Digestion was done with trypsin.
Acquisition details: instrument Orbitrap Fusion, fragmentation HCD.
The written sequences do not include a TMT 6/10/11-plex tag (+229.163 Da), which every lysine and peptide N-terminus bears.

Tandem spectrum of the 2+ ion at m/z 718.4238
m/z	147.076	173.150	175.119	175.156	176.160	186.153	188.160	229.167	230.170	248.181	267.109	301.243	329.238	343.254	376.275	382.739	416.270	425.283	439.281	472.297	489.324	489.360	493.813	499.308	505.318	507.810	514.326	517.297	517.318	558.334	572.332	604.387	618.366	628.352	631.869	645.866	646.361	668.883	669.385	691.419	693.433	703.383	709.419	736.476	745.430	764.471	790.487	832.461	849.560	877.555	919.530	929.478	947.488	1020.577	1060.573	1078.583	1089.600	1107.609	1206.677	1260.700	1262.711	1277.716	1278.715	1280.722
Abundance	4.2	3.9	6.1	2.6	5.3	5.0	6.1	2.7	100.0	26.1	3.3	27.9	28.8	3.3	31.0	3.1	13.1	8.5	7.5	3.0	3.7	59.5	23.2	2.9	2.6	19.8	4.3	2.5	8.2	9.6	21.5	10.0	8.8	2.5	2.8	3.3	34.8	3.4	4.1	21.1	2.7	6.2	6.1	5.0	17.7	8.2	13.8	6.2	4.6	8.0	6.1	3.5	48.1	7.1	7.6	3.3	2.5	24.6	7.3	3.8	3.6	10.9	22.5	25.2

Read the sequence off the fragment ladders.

The precursor ion at m/z 718.4238 carries charge 2+, so its neutral mass is 1434.833 Da.

The y ions, taken from the C-terminus, build up from water plus a proton (19.018):
y1 376.275: +357.257 = K(+229.16)
y2 489.360: +113.085 = L/I
y3 604.387: +115.027 = D
y4 691.419: +87.032 = S
y5 790.487: +99.068 = V
y6 919.530: +129.043 = E
y7 1020.577: +101.047 = T
y8 1107.609: +87.032 = S
What remains between the final y ion and the whole peptide (MH+)? 328.23 = V with the terminal +229.16

b series, N-terminal end first, starting from the mass of a proton (1.007):
b1 329.238: +328.231 = V with the terminal +229.16
b2 416.270: +87.032 = S
b3 517.318: +101.048 = T
b4 646.361: +129.043 = E
b5 745.430: +99.069 = V
b6 832.461: +87.031 = S
b7 947.488: +115.027 = D
b8 1060.573: +113.085 = L/I
Last b ion to MH+ minus water: 357.26 = K(+229.16)

The peptide assignment is VSTEVSDLK, for which the calculated mass is 1434.834 Da. Note that the steps do not separate L from I.

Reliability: 99%
Peaks accounted for: 376.275 y1 | 489.360 y2 | 604.387 y3 | 691.419 y4 | 790.487 y5 | 919.530 y6 | 1020.577 y7 | 1107.609 y8 | 329.238 b1 | 416.270 b2 | 517.318 b3 | 646.361 b4 | 745.430 b5 | 832.461 b6 | 947.488 b7 | 1060.573 b8 | 1089.600 y8-H2O | 499.308 b3-H2O | 628.352 b4-H2O | 929.478 b7-H2O | 301.243 a1 | 489.324 a3 | 618.366 a4 | 709.419 parent-H2O++ | 230.170 tag ion